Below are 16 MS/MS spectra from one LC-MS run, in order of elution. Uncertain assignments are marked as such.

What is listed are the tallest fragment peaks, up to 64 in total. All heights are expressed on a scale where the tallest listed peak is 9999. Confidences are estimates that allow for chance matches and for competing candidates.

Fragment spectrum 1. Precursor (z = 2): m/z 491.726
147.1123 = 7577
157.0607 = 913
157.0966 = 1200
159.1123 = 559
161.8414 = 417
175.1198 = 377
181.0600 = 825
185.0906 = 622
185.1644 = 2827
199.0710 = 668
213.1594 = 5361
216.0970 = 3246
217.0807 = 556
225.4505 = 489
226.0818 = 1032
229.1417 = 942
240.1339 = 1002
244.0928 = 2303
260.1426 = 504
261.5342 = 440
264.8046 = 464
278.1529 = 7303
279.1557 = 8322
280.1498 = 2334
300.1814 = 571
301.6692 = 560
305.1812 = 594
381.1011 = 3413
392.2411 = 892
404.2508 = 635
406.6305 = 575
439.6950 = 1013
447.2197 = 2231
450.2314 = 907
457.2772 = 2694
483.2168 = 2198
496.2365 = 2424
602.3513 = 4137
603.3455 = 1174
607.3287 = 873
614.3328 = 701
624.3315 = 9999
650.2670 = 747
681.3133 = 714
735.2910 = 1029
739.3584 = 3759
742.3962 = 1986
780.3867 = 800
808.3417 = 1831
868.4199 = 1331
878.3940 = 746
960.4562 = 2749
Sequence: NEDPTVGTK with a sodium ion in place of a proton (+21.982 Da); the site is not settled
Match confidence: 90%
Protein match: Major outer membrane protein (Bd0427, Q6MQN4) | Protein's organism: Bdellovibrio bacteriovorus
Peaks accounted for:
147.11 y1
305.18 y3
404.25 y4
602.35 y6
739.36 y7
244.09 b2
381.10 b3
735.29 b7
226.08 b2-H2O
216.10 a2
483.22 parent-NH3^2

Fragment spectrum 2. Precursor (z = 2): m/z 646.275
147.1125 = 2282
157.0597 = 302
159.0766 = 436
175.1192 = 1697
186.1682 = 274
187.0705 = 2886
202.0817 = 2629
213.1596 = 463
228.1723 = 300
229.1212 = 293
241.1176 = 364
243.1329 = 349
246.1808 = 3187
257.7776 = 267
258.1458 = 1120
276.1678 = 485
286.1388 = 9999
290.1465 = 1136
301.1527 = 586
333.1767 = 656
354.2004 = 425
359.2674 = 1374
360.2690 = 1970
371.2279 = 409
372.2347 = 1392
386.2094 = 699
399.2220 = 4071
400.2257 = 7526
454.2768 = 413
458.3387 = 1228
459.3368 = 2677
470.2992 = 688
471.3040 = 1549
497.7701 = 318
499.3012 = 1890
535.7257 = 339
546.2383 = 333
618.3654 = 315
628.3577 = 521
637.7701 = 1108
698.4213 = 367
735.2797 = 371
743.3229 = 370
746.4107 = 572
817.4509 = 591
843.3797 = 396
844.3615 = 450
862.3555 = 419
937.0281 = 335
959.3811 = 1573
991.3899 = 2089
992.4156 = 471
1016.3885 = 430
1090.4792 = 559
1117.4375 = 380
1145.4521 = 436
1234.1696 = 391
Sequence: SNVEQTYDGEK and a sodium ion in place of a proton (+21.982 Da), position not fixed by the fragments
Match confidence: 90%
Protein match: FecR protein domain-containing protein (B9G79_06095, A0A1Z3N6U7) | Protein's organism: Bdellovibrio bacteriovorus
Peaks accounted for:
147.11 y1
333.18 y3
991.39 y8
1090.48 y9
202.08 b2
301.15 b3
844.36 b7
959.38 b8
1016.39 b9
1145.45 b10
258.15 y2-H2O
1117.44 a10
637.77 parent-NH3^2

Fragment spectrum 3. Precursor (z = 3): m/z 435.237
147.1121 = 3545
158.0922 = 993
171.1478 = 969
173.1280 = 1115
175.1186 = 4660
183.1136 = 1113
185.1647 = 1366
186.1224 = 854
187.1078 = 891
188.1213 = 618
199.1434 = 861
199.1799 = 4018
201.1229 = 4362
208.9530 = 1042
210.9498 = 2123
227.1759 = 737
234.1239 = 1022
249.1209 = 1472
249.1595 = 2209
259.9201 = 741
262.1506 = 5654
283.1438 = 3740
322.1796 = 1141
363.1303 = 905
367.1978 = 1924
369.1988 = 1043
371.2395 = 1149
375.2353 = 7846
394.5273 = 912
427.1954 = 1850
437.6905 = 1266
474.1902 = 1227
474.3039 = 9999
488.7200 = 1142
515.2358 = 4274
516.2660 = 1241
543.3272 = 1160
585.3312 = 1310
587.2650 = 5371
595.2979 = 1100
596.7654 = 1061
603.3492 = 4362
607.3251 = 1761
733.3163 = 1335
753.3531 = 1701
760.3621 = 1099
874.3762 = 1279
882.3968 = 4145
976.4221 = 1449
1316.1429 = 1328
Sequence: IKDDDIEVISR isolated at M+1
Match confidence: 99%
Elemental formula: C55H95N15O21 | Protein match: Uncharacterized protein (Bd3025, Q6MIX0) | Protein's organism: Bdellovibrio bacteriovorus
Peaks accounted for:
175.12 y1
262.15 y2
375.24 y3
188.12 y3^2
474.30 y4
603.35 y5
587.27 b5
158.09 y1-NH3
585.33 y5-H2O

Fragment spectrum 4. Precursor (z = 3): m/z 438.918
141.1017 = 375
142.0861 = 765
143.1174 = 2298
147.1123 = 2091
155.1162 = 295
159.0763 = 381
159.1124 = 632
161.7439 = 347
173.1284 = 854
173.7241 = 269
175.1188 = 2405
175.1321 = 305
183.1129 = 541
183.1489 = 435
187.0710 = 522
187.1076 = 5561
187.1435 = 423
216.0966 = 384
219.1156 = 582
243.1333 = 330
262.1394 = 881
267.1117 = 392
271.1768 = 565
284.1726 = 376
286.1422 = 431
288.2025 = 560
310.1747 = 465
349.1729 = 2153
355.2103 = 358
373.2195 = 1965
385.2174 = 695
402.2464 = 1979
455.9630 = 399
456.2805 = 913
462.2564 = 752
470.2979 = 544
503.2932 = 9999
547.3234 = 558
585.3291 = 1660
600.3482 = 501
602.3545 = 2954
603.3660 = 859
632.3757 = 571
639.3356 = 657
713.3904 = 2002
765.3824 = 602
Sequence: GIK[Carboxymethyl]VEQVTNLR
Match confidence: 70%
Runners-up: something else (confidence 30%)
Peaks accounted for:
175.12 y1
288.20 y2
402.25 y3
503.29 y4
602.35 y5
456.28 b4
585.33 b5
713.39 b6
271.18 y2-NH3
385.22 y3-NH3
143.12 a2
216.10 int(TN)

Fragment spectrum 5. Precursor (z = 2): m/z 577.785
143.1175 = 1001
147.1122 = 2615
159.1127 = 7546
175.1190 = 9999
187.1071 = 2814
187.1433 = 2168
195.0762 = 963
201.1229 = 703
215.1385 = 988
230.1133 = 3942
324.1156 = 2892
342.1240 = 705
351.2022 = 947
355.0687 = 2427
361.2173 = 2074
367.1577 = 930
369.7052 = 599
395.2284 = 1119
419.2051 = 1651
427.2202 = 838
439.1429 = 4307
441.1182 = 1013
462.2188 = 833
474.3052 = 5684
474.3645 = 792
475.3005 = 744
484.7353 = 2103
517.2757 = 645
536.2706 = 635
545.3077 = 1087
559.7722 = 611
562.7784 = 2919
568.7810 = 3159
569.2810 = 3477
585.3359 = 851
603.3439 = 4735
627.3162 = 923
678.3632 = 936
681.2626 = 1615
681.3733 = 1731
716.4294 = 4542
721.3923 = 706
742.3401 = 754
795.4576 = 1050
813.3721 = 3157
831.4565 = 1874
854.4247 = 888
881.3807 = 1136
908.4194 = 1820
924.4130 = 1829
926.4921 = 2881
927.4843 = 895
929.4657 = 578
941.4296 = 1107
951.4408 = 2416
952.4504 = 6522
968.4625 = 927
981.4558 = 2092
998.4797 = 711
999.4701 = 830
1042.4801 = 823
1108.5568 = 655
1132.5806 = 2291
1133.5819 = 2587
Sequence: SVDDLELSVR and a sodium ion in place of a proton (+21.982 Da), position not fixed by the fragments
Match confidence: 90%
Protein match: DNA-directed RNA polymerase subunit alpha (rpoA, Q6MJ36) | Protein's organism: Bdellovibrio bacteriovorus
Peaks accounted for:
175.12 y1
361.22 y3
474.31 y4
603.34 y5
716.43 y6
831.46 y7
968.46 y8
484.74 y8^2
187.11 b2
324.12 b3
439.14 b4
681.26 b6
881.38 b8
585.34 y5-H2O
951.44 y8-NH3
159.11 a2
568.78 parent-H2O^2
201.12 int(LS)
569.28 parent-H2O^2 13C

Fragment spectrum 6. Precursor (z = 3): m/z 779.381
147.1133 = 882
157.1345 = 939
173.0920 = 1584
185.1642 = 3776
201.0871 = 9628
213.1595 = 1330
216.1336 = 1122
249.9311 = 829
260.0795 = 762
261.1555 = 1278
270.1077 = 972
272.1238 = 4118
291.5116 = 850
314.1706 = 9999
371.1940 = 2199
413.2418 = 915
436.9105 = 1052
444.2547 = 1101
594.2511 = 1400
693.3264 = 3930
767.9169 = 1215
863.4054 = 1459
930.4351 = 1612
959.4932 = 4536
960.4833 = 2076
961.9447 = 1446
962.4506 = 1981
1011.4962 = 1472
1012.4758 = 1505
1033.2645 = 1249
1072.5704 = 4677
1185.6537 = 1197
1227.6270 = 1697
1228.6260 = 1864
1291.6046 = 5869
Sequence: AELVAESESKPIEQMVADM[Oxidation]NK isolated at M+1
Match confidence: 90%
Elemental formula: C97H163N25O37S2 | Protein match: D-alanyl-D-alanine carboxypeptidase/D-alanyl-D-alanine-endopeptidase (B9G79_03170, A0A1Z3N588) | Protein's organism: Bdellovibrio bacteriovorus
Peaks accounted for:
147.11 y1
261.16 y2
594.25 y5
693.33 y6
1291.60 y11
961.94 y17^2
1011.50 y18^2
201.09 b2
314.17 b3
413.24 b4
173.09 a2
185.16 int(LV-CO)
213.16 int(LV)
216.13 int(SK)
371.19 int(IEQ)
962.45 y17^2 13C

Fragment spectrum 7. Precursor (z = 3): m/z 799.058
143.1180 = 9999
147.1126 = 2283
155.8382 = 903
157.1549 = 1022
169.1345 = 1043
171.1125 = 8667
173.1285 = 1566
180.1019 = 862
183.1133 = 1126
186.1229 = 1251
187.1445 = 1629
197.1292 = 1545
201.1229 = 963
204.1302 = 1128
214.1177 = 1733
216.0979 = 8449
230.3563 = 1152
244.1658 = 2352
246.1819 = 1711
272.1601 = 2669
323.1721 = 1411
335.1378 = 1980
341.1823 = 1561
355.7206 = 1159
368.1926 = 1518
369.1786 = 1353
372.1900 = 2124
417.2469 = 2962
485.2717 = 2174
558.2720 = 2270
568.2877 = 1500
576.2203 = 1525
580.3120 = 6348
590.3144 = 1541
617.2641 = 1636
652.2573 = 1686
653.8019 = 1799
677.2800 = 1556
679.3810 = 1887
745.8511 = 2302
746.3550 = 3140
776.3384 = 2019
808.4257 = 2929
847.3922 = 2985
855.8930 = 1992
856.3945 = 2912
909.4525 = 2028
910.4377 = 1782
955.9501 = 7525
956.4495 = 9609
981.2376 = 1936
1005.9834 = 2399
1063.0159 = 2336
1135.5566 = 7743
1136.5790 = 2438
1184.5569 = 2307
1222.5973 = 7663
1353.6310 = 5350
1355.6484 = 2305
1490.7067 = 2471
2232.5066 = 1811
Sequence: GLTNVTVGYHVSPEMEVYGNVK isolated at M+2
Match confidence: 50%
Runners-up: GLTN[Deamidated]VTVGYHVSPEMEVYGNVK isolated at M+1 (confidence 40%)
Protein match: Major outer membrane protein (B9G79_16175, A0A1Z3NBZ9) | Protein's organism: Bdellovibrio bacteriovorus
Peaks accounted for for the leading candidate:
147.11 y1
246.18 y2
417.25 y4
580.31 y5
679.38 y6
808.43 y7
171.11 b2
272.16 b3
485.27 b5
368.19 b4-H2O
369.18 b4-NH3
143.12 a2
244.17 a3
335.14 int(YGN)

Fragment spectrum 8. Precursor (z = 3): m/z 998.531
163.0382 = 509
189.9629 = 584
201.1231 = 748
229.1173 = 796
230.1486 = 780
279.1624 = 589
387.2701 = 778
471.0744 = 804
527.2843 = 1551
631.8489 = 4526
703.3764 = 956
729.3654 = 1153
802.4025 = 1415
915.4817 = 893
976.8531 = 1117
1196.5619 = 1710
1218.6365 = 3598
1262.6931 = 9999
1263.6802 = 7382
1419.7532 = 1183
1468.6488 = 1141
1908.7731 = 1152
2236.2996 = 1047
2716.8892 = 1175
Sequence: VTGATKPATM[Oxidation]ETGLTVGVPLHINEGDVLR isolated at M+1
Match confidence: 60%
Runners-up: something else (confidence 40%)
Peaks accounted for:
387.27 y3
802.40 y7
915.48 y8
1262.69 y11
631.85 y11^2
201.12 b2
729.37 b15-H2O^2
230.15 a3

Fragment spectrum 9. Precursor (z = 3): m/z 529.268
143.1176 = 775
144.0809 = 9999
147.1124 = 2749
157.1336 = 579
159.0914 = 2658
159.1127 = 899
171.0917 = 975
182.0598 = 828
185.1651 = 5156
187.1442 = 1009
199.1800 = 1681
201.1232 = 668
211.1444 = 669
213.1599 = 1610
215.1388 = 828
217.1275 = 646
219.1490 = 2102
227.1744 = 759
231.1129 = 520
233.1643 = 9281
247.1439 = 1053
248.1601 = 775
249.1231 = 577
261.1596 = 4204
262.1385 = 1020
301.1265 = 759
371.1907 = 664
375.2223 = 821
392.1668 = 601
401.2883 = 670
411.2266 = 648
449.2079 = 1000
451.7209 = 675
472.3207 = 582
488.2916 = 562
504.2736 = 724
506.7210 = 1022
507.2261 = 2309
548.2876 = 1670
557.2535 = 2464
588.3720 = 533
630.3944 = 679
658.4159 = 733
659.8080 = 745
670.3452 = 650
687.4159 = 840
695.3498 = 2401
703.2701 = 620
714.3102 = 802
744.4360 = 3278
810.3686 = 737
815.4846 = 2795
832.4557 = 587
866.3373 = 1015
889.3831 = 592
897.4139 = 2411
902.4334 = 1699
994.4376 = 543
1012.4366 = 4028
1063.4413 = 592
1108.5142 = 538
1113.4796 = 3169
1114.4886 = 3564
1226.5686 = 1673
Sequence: IFVLTN[Deamidated]SDFHYTK
Match confidence: 99%
Elemental formula: C75H108N16O22
Peaks accounted for:
147.11 y1
248.16 y2
411.23 y3
548.29 y4
695.35 y5
897.41 y7
449.21 y7^2
1012.44 y8
506.72 y8^2
1113.48 y9
1226.57 y10
261.16 b2
233.16 a2
1114.49 y9 13C

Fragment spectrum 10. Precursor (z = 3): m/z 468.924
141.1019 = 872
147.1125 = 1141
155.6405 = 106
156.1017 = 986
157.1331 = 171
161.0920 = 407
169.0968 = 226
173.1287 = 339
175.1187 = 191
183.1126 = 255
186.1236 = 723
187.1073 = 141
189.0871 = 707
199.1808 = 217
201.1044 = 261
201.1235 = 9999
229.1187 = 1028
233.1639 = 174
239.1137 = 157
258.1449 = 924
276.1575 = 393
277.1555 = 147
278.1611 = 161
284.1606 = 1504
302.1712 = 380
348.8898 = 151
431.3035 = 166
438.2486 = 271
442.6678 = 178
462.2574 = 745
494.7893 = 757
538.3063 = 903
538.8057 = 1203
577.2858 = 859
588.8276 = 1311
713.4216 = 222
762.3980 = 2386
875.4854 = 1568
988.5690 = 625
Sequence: DITSLIK[Carbamidomethyl]DSVEK
Match confidence: 75%
Runners-up: something else (confidence 25%)
Peaks accounted for:
147.11 y1
276.16 y2
462.26 y4
577.29 y5
762.40 y6
875.49 y7
438.25 y7^2
988.57 y8
494.79 y8^2
538.31 y9^2
588.83 y10^2
229.12 b2
258.14 y2-H2O
201.12 a2
302.17 a3
161.09 int(TS-CO)
169.10 int(SV-H2O)
187.11 int(SV)
189.09 int(TS)
538.81 y9^2 13C

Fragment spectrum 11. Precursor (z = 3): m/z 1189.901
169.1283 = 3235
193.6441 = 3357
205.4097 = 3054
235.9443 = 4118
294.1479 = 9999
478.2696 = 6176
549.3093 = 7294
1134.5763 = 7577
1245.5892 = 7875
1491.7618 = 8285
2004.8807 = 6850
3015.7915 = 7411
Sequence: AMNQLDQSVQSNAASSEEIAGTAQEINTQAAIM[Oxidation]K isolated at M+2
Match confidence: 55%
Runners-up: something else (confidence 45%)
Peaks accounted for:
294.15 y2
478.27 y4
549.31 y5
1134.58 y10
1491.76 y14

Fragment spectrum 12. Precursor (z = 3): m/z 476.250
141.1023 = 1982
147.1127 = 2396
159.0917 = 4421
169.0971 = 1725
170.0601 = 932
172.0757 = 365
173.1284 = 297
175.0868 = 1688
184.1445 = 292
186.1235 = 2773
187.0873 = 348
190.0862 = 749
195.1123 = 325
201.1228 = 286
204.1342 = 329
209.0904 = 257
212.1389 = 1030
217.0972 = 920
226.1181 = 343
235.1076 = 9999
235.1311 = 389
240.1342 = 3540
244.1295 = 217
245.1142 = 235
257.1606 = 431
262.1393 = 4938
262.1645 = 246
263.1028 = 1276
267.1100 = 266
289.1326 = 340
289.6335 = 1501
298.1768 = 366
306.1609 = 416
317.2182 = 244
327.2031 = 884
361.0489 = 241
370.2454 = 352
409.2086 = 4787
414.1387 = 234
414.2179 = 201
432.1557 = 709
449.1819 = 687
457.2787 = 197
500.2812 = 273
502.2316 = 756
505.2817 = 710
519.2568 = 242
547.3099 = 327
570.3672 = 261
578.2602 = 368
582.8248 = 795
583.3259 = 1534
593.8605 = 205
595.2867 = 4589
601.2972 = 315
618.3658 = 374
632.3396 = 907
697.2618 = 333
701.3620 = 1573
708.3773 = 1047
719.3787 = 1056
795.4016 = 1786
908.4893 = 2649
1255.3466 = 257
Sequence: DFAK[Carbamidomethyl]LSLWFDK
Match confidence: 90%
Elemental formula: C69H99N15O18 | Protein match: EF-hand domain-containing protein (Bd2723, Q6MJP7) | Protein's organism: Bdellovibrio bacteriovorus
Peaks accounted for:
147.11 y1
262.14 y2
409.21 y3
595.29 y4
708.38 y5
795.40 y6
908.49 y7
547.31 y8^2
582.82 y9^2
263.10 b2
519.26 b4
632.34 b5
719.38 b6
244.13 y2-H2O
245.11 y2-NH3
578.26 y4-NH3
289.63 y4-NH3^2
502.23 b4-NH3
701.36 b6-H2O
235.11 a2
173.13 int(LS-CO)
201.12 int(LS)
257.16 int(AK[Carbamidomethyl])
370.25 int(AK[Carbamidomethyl]L)
449.18 int(WFD)
457.28 int(AK[Carbamidomethyl]LS)
159.09 imm. W

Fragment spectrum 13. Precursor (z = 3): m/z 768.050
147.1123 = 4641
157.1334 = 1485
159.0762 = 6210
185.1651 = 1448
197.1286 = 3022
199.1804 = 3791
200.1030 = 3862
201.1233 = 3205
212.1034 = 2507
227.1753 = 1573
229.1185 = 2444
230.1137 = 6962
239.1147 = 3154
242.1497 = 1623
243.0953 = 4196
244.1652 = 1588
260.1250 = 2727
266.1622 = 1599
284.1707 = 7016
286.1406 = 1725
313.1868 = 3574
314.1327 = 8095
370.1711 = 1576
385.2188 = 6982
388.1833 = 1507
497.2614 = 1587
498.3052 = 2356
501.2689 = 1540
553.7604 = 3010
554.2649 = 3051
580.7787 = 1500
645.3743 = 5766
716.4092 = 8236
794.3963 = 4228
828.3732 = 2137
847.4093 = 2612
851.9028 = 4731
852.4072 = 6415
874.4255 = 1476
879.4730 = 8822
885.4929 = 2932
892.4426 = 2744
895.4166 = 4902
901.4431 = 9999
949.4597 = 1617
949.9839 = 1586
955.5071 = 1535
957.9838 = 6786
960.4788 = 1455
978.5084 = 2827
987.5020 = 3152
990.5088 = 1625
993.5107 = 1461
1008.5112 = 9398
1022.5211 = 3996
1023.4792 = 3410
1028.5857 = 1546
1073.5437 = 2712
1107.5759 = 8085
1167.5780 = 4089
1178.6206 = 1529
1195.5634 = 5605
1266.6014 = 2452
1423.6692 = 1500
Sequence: SATQLVDSAQTAVEYAFLTHK + a sodium ion in place of a proton (+21.982 Da) (site open)
Match confidence: 90%
Protein match: Porin (B9G79_16030, A0A1Z3NC01) | Protein's organism: Bdellovibrio bacteriovorus
Peaks accounted for:
147.11 y1
284.17 y2
385.22 y3
498.31 y4
645.37 y5
716.41 y6
879.47 y7
1008.51 y8
1107.58 y9
1178.62 y10
851.90 y15^2
901.44 y16^2
957.98 y17^2
159.08 b2
260.13 b3
388.18 b4
501.27 b5
895.42 b9
1023.48 b10
1195.56 b12
1423.67 b14
266.16 y2-H2O
990.51 y8-H2O
892.44 y16-H2O^2
949.46 y17-NH3^2
370.17 b4-H2O
200.10 int(AQ)
201.12 int(VE-CO)
212.10 int(TQ-H2O)
229.12 int(VE)
230.11 int(TQ)
239.11 int(TH)
242.15 int(QL)
852.41 y15^2 13C

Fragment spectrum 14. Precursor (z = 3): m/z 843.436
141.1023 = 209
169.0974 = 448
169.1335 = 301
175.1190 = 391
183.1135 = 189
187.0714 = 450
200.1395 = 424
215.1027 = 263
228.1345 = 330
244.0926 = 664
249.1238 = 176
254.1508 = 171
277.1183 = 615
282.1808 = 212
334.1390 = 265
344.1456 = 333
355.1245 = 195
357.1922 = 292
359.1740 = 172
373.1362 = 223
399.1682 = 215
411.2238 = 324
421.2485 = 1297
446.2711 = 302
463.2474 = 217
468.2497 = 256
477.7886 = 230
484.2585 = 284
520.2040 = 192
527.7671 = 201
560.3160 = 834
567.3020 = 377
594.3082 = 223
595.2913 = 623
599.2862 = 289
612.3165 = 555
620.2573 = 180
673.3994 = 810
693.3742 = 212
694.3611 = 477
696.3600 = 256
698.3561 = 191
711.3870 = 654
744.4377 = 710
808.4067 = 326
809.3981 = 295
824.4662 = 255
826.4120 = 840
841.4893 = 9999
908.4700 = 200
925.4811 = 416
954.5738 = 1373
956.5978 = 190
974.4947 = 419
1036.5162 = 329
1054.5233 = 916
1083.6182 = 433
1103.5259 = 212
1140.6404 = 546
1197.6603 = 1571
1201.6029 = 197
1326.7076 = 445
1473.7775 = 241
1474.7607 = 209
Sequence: QVMGPVVDVEFEGGELPAINSALR isolated at M+1
Match confidence: 99%
Elemental formula: C111H179N29O36S | Protein match: ATP synthase subunit beta (atpD, Q6MGM7) | Protein's organism: Bdellovibrio bacteriovorus
Peaks accounted for:
175.12 y1
446.27 y4
560.32 y5
673.40 y6
744.44 y7
841.49 y8
421.25 y8^2
954.57 y9
477.79 y9^2
1083.62 y10
1140.64 y11
1197.66 y12
1326.71 y13
1473.78 y14
228.13 b2
359.17 b3
612.32 b6
711.39 b7
826.41 b8
925.48 b9
1054.52 b10
1201.60 b11
824.47 y8-NH3
399.17 b4-NH3
594.31 b6-H2O
595.29 b6-NH3
693.37 b7-H2O
694.36 b7-NH3
808.41 b8-H2O
1036.52 b10-H2O
200.14 a2
141.10 int(PA-CO)
169.10 int(PA)
187.07 int(EG)
215.10 int(VD)
244.09 int(EGG)
249.12 int(EF-CO)
254.15 int(GPV)
277.12 int(EF)
282.18 int(LPA)
334.14 int(FEG)
344.15 int(DVE)
373.14 int(EGGE)
411.22 int(PVVD)

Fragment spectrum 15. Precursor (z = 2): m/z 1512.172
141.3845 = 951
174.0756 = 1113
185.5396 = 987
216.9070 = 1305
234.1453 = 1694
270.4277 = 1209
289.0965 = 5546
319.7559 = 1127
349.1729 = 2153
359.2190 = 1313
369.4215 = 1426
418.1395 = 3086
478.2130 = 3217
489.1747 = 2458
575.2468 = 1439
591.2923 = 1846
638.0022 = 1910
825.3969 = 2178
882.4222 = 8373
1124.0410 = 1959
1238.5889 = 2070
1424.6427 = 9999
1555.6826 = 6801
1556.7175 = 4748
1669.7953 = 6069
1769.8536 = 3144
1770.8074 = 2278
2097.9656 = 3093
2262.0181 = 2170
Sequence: C[Carbamidomethyl]QEAATTYAQETLMGENELGSFLEDSK isolated at M+1
Match confidence: 99%
Elemental formula: C126H196N32O50S2 | Protein match: Uncharacterized protein (B9G79_06360, A0A1Z3N6Z0) | Protein's organism: Bdellovibrio bacteriovorus
Peaks accounted for:
234.15 y2
349.17 y3
478.21 y4
591.29 y5
825.40 y7
882.42 y8
1238.59 y11
1424.64 y13
1555.68 y14
2097.97 y19
289.10 b2
418.14 b3
489.17 b4

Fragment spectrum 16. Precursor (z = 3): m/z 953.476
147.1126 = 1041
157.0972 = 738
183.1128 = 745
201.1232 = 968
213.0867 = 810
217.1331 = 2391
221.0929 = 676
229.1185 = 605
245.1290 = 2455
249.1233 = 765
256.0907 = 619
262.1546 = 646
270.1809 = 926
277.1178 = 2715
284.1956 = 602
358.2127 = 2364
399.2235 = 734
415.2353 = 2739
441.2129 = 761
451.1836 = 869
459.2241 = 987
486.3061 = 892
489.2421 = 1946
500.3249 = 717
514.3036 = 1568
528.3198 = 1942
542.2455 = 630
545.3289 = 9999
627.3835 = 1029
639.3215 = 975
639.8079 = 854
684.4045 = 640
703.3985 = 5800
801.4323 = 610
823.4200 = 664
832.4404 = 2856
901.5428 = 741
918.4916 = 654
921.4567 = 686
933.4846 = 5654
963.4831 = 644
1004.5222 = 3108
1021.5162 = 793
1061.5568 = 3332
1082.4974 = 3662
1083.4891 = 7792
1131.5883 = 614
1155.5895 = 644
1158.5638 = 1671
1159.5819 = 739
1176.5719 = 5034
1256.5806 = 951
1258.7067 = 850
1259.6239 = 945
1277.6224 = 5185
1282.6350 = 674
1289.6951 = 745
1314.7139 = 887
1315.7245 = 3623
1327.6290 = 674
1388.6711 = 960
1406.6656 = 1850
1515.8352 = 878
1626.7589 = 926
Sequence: GVLPFLGLGGGYTGYETN[Deamidated]GATEGTPSTIK
Match confidence: 99%
Elemental formula: C128H196N30O44 | Protein match: OmpA-like domain-containing protein (B9G79_14080, A0A1Z3NB18) | Protein's organism: Bdellovibrio bacteriovorus
Peaks accounted for:
147.11 y1
545.33 y5
703.40 y7
832.44 y8
933.48 y9
1004.52 y10
1061.56 y11
1176.57 y12
1277.62 y13
639.32 y13^2
1406.67 y14
1626.76 y16
157.10 b2
270.18 b3
514.30 b5
627.38 b6
684.40 b7
1289.70 b14
1158.56 y12-H2O
1259.62 y13-H2O
1388.67 y14-H2O
486.31 a5
217.13 int(PF-CO)
221.09 int(GY)
245.13 int(PF)
284.20 int(LGL)
358.21 int(LPF)
399.22 int(PSTI)
415.24 int(PFLG)
451.18 int(TGYE)
528.32 int(PFLGL)

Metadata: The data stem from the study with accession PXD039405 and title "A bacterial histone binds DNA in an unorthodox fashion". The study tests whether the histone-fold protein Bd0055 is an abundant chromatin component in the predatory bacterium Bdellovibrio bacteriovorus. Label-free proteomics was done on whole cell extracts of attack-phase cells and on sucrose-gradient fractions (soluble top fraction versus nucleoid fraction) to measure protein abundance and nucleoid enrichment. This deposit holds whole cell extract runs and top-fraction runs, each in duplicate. Sample details: organism: Bdellovibrio bacteriovorus; material: cells; extract: whole cell extract; method: Q Exactive, HCD, 120 min gradient. Protein cleavage by trypsin. Fragmentation was done with HCD.